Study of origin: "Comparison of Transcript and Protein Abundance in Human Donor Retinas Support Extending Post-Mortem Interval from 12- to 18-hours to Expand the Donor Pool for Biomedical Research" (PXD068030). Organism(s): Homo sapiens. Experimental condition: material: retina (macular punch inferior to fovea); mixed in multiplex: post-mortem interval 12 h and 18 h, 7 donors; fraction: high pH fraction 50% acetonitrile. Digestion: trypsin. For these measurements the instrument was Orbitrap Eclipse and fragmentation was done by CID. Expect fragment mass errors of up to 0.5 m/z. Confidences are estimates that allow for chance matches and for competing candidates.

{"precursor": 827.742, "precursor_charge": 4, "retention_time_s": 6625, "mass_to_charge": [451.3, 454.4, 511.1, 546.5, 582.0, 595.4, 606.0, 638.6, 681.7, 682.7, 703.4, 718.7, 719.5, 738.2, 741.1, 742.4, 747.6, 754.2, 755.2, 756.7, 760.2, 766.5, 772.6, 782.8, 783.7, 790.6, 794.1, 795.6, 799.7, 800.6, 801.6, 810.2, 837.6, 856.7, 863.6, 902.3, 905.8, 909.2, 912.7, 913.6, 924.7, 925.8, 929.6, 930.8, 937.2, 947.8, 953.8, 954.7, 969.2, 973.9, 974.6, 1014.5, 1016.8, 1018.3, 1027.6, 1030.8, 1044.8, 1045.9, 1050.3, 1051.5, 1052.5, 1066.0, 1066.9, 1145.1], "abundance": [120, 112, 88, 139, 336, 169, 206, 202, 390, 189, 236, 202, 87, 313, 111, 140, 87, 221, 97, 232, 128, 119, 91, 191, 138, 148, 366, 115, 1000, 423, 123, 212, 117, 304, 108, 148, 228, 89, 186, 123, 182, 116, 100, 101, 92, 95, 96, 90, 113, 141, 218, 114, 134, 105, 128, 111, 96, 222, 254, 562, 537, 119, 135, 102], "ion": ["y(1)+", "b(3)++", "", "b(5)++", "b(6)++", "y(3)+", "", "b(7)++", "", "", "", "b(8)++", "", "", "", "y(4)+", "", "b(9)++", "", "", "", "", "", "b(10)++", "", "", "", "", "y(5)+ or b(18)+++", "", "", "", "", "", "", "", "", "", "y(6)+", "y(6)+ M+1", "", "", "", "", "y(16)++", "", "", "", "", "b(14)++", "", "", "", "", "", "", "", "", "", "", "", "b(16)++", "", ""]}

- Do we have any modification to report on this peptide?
  Yep: a TMTpro tag on the N-terminus, a TMTpro tag on K1, carbamidomethylation on C8 and a TMTpro tag on K24.

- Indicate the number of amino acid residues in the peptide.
  It has 24 residues.

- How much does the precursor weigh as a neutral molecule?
  Neutral mass = 4 × (m/z − 1.00728) = 3306.939 Da.

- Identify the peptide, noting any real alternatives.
  [+304.2071]-K[+304.2071]GLIAAIC[+57.0215]AGPTALLAHEIGFGSK[+304.2071]
Confidence: 0.99

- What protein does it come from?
  Parkinson disease protein 7 (PARK7, Q99497), residues 99 to 122.

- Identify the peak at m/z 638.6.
  m/z 638.6 is due to b(7)++, that is, the first 7 residues (KGLIAAI), charge 2+.

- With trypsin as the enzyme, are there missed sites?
  n = 1; after K1.